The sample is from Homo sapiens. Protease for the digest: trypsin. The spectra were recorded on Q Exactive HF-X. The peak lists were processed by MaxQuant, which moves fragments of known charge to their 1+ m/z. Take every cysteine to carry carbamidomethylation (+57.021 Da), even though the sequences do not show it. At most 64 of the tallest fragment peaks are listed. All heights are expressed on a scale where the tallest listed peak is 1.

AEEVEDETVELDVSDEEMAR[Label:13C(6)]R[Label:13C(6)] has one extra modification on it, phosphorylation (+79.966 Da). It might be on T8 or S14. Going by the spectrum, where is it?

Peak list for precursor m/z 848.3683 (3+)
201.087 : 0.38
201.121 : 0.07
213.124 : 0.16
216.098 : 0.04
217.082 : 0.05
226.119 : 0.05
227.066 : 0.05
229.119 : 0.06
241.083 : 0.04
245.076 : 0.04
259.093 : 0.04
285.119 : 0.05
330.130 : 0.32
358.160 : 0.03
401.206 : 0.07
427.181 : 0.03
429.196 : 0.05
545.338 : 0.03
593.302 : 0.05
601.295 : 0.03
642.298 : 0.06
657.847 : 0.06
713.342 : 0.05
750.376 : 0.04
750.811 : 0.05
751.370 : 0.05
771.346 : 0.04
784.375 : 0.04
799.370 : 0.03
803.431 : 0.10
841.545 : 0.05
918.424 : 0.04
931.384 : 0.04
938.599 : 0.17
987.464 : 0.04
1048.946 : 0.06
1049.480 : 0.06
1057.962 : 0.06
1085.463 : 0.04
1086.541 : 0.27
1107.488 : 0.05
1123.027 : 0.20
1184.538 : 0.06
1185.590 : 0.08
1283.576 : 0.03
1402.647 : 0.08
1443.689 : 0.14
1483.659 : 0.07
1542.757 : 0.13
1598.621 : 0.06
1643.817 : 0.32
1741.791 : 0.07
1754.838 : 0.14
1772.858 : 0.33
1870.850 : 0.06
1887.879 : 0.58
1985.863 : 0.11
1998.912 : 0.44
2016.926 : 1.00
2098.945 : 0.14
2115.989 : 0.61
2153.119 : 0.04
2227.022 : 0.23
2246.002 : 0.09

For y12^2 at 771.346, y8 at 1085.463 and y9 at 1184.538, S14 gives a match and placement on T8 gives none. The modification is located at S14, i.e. AEEVEDETVELDVS[Phospho]DEEMAR[Label:13C(6)]R[Label:13C(6)].

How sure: 99%
Peaks accounted for:
201.087: b2
217.082: internal ED-28
227.066: internal ED-18
229.119: internal EV
241.083: internal EE-18
245.076: internal ED
259.093: internal EE
330.130: b3
358.160: internal EEV
401.206: a4
429.196: b4
545.338: y4
601.295: y10-98^2
771.346: y12^2
803.431: y6
987.464: y8-98
1048.946: y17-18^2
1057.962: y17^2
1085.463: y8
1086.541: y9-98
1107.488: y18^2
1123.027: y19-98^2
1184.538: y9
1443.689: y12-98
1542.757: y13-98
1643.817: y14-98
1741.791: y14
1772.858: y15-98
1870.850: y15
1887.879: y16-98
1985.863: y16
2016.926: y17-98
2115.989: y18-98